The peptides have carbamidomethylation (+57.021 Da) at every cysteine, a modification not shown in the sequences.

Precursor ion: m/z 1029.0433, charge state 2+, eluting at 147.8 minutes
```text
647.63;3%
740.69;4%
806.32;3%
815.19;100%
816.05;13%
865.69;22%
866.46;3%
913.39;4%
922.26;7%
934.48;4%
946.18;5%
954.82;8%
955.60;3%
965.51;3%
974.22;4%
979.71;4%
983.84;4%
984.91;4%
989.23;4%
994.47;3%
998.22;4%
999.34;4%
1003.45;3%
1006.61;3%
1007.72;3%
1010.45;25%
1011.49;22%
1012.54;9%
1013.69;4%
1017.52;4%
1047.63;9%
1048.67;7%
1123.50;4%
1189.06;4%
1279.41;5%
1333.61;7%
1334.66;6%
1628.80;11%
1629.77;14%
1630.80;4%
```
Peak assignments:
| m/z | ion |
|---|---|
| 815.19 | y14²⁺ |
| 865.69 | y15²⁺ |
| 913.39 | y7 |
| 934.48 | b9 |
| 1010.45 | y8 |
| 1047.63 | b10 |
| 1048.67 | b10 iso1 |
| 1123.50 | y9 |
| 1333.61 | y11 |
| 1334.66 | y11 iso1 |
| 1628.80 | y14 |
Interpretation: TIITPPTPIIPDDHPLWM
How sure: very likely
Modified residues: none
Molecular formula: C97H149N21O26S
Calculated monoisotopic mass: 2056.0703 Da
Intensity explained: 56%
Bonds covered: 6 of 17
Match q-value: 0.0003
Species: Homo sapiens
Measured neutral mass: 2056.072 Da
Cleavage: one end was not made by the enzyme
Order taken from the database: T1-I3, P5-T7, P8-I9, D12-M18

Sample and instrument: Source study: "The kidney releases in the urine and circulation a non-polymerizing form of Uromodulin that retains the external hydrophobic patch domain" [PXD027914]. The sample derives from Homo sapiens. Experimental condition: method: Orbitrap Fusion Lumos, chymotrypsin digest, CID. Digested with chymotrypsin. Acquired with CID fragmentation. The fragment scans are low resolution (about ±0.5 m/z).